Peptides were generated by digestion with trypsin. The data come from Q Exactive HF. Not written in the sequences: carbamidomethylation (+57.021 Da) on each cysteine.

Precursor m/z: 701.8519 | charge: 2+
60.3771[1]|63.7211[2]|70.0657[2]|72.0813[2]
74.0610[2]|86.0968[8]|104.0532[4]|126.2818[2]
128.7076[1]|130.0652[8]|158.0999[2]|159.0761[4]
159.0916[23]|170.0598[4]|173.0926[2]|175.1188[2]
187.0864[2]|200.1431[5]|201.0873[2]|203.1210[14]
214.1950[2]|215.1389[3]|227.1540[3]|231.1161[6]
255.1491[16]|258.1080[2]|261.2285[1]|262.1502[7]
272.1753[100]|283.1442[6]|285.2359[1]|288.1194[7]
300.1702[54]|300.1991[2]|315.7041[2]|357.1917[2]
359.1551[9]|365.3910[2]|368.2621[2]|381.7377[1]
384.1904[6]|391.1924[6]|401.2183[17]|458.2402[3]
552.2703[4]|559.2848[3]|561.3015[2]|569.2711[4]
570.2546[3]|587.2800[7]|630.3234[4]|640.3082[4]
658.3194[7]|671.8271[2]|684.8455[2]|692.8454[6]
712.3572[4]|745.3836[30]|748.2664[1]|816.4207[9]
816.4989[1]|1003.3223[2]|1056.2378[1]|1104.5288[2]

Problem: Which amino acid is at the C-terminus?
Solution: R = arginine.

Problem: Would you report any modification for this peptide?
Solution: Modifications to report: none.

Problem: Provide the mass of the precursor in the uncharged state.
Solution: M = (m/z − 1.00728) × 2 = 1401.689 Da.

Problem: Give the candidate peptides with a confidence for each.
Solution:
* WLTGEAPSGIESR | 0.99

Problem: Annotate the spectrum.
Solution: immonium P at 70.0657; immonium T at 74.0610; immonium L/I at 86.0968; internal-TG at 159.0761; immonium W at 159.0916; internal-EA-CO at 173.0926; y1 at 175.1188; internal-EA at 201.0873; internal-LT at 215.1389; internal-GEA at 258.1080; y2 at 262.1502; a2 at 272.1753; internal-TGE at 288.1194; b2 at 300.1702; internal-TGEA at 359.1551; y3 at 391.1924; b3 at 401.2183; b4 at 458.2402; y11^2 at 552.2703; a5 at 559.2848; y5 at 561.3015; b5-H2O at 569.2711; b5 at 587.2800; y6-H2O at 630.3234; b6-H2O at 640.3082; b6 at 658.3194; prec-H2O^2 at 692.8454; y7 at 745.3836; y8 at 816.4207

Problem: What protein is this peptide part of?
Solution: Peptide hydrolase (CNAG_00290, J9VIM6), residues 253 to 265.

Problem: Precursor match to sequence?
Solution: Computed m/z 701.8517, giving +0.3 ppm error.